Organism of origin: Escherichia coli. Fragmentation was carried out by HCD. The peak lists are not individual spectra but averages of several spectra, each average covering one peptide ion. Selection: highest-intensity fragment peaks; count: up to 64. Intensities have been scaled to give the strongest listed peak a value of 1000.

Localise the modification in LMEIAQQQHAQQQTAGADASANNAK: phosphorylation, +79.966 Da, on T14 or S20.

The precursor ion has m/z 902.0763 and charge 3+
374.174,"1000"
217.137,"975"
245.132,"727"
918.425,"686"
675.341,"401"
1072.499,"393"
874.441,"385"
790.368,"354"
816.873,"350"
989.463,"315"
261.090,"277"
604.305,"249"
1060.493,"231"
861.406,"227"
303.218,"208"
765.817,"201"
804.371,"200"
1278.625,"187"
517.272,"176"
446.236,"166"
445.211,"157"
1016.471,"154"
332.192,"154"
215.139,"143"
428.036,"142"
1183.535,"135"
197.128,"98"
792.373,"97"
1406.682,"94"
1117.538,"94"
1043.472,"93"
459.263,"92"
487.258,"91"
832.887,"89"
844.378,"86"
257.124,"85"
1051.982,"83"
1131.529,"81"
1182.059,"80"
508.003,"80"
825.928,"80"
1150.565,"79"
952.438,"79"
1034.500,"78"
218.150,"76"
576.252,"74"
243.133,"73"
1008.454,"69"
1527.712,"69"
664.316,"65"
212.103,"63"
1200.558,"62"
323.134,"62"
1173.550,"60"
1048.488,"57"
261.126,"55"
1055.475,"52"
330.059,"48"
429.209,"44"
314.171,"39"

What is seen for y7 at 675.341, y8 at 790.368 and y10 at 918.425 fits T14 and does not fit S20. Localized to T14: LMEIAQQQHAQQQT[Phospho]AGADASANNAK.

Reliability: firm, 99%
Marked peaks:
215.139  internal EI-CO
217.137  a2
218.150  y2
243.133  internal EI
245.132  b2
257.124  internal QQ
261.090  internal ME
314.171  internal EIA
332.192  y3
374.174  b3
429.209  y4-NH3
445.211  internal MEIA
446.236  y4
459.263  a4
487.258  b4
517.272  y5
604.305  y6
675.341  y7
790.368  y8
832.887  y17-H3PO4²⁺
844.378  y9-NH3
861.406  y9
918.425  y10
989.463  y11
1060.493  y21-H3PO4²⁺
1072.499  y12-H3PO4
1150.565  b10
1200.558  y13-H3PO4
1278.625  b11
1406.682  b12
1527.712  y16-H3PO4